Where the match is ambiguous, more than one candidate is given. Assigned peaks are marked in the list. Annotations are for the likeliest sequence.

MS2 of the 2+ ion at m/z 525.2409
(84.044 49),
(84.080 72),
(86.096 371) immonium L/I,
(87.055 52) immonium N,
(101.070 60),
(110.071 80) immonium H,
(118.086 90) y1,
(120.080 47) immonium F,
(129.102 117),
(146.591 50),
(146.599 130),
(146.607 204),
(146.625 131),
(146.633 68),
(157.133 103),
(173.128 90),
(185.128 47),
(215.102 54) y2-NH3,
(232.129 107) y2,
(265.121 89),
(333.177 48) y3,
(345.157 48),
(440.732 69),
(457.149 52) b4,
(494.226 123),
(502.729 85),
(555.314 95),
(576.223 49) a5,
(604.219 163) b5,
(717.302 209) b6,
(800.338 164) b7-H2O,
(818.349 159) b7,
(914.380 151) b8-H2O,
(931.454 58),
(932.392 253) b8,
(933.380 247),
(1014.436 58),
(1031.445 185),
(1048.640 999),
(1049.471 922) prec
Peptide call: DM[Oxidation]HGFLTNV
Confidence: confident, 99%
Runners-up: none close
Modifications: oxidation on M2
Elemental formula: C45H68N12O15S
Calculated monoisotopic mass: 1048.4648 Da
Precursor error: +2.3 ppm
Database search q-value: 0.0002
Protein match: Importin-9 (IPO9, Q96P70)
Residues: 473-481
Observed mass: 1048.467 Da

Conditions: The biological material was derived from Homo sapiens. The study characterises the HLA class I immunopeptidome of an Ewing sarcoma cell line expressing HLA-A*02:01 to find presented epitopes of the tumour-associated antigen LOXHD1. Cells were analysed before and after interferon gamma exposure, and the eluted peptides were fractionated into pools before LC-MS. Conditions of this sample: run type: fraction series; strain: SK-N-MC expressing HLA-A*02:01; material: cells; health: Ewing sarcoma; treatment: untreated; extract: HLA class I peptides (bb7.2 immunoprecipitation); fraction: 4. Peptides analyzed as is, no protease digest. Data acquired on Orbitrap Fusion.